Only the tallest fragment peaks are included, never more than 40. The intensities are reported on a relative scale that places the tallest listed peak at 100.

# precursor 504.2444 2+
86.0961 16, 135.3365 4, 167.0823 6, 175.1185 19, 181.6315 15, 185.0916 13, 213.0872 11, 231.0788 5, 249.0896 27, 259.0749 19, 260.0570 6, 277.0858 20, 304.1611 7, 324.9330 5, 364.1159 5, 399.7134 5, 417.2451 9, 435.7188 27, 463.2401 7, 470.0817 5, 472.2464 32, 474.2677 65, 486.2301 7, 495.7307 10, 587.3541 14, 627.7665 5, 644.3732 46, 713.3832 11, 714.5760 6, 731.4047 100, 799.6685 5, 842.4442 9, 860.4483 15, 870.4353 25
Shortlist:
1. M[Oxidation]ESGLGLER [99%]
Mods: oxidation on M1
Chemical formula: C40H70N12O16S
Error: -1.1 ppm
Cleavages seen: 8 of 8
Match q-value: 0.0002
Measured neutral mass: 1006.474 Da
Order not shown by the fragments: none
Ions assigned: 175.1185 y1+ | 304.1611 y2+ | 417.2451 y3+ | 474.2677 y4+ | 587.3541 y5+ | 644.3732 y6+ | 731.4047 y7+ | 860.4483 y8+ | 277.0858 b2+ | 364.1159 b3+ | 842.4442 y8-H2O+ | 213.0872 b2-CH4SO+ | 259.0749 b2-H2O+ | 249.0896 a2+ | 472.2464 p-CH4SO++ | 495.7307 p-NH3++ | 86.0961 immonium L/I

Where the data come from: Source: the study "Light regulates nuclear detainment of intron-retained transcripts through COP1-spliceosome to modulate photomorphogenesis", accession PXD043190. Sampled organism(s): Arabidopsis thaliana. Sample details: genotype: DCS2 overexpression (YFP tag); treatment: immunoprecipitation bait DCS2 (YFP tag). Digestion protease: trypsin. Fragmentation by HCD; spectra measured on Orbitrap Fusion.